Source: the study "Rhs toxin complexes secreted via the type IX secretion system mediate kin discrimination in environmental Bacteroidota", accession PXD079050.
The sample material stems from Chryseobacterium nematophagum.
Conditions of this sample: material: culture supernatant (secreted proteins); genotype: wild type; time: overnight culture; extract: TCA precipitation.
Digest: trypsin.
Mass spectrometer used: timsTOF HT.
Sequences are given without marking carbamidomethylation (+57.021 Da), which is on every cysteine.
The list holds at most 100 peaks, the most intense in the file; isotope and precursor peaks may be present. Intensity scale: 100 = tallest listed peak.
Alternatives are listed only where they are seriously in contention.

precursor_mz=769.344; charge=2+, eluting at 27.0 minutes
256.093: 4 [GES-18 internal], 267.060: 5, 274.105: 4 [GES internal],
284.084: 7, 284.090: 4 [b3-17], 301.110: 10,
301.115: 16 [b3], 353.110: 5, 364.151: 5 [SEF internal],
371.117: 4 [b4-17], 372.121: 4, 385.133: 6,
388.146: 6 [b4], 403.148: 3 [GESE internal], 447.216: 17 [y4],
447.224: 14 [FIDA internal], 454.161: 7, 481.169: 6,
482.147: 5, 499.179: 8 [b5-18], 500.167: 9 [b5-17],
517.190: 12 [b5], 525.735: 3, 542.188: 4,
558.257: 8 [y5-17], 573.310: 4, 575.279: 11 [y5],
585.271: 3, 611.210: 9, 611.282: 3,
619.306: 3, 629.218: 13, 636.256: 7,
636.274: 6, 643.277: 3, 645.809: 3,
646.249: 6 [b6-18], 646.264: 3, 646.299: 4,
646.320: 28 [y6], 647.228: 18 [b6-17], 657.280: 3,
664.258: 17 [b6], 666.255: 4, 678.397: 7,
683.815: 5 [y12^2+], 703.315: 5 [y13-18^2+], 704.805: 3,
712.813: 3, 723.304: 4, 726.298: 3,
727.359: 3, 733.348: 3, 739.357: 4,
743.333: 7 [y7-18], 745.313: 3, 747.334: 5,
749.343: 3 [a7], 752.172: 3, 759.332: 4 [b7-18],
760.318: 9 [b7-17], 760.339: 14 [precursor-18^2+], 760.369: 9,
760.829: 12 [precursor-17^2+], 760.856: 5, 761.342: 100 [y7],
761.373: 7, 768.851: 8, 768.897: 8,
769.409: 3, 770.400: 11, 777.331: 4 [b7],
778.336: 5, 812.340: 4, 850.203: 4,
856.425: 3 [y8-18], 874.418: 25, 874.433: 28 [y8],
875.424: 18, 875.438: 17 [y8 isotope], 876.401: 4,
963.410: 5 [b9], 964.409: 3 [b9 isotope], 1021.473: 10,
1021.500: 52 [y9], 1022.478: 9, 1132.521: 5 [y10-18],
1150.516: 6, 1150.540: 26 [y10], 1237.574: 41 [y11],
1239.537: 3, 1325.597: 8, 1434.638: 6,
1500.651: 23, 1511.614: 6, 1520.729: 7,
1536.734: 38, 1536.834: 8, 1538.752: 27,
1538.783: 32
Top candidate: NGESEFIDAQGQDK
How sure: 0.99
Mods: none | Theoretical neutral mass: 1536.6692 Da | Intensity explained: 53% | Bond coverage: 9 of 13 | Measured neutral mass: 1536.673 Da